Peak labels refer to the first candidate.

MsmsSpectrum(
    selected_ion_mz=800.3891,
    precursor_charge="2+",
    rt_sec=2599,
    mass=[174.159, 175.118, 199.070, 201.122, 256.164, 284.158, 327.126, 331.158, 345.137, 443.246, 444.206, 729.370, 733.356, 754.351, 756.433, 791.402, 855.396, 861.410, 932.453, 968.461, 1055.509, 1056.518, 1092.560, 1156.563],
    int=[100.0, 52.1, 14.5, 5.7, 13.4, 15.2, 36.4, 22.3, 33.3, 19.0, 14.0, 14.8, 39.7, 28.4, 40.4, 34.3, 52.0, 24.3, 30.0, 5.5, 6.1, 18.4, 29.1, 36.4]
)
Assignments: [(175.118, "y1"), (754.351, "y6"), (855.396, "y7"), (1055.509, "y9"), (1156.563, "y10"), (345.137, "b3"), (444.206, "b4"), (791.402, "y7-CH4SO"), (1092.560, "y10-CH4SO"), (199.070, "b2-H2O"), (327.126, "b3-H2O")]
Sequences that fit:
1) DTQVTTVTGVEM[+15.9949]FR - 0.90
Modified residues: oxidation on M12
Calculated monoisotopic mass: 1598.7610 Da
Bonds covered: 6 of 13
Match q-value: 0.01
Order not fixed by the main ion series: D1-Q3, T6-V7, G9-F13

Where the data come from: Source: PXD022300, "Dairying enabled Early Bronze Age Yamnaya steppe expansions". Experimental condition: organism: Homo sapiens; material: dental calculus (ancient). The digestion used trypsin. The instrument was Q Exactive HF.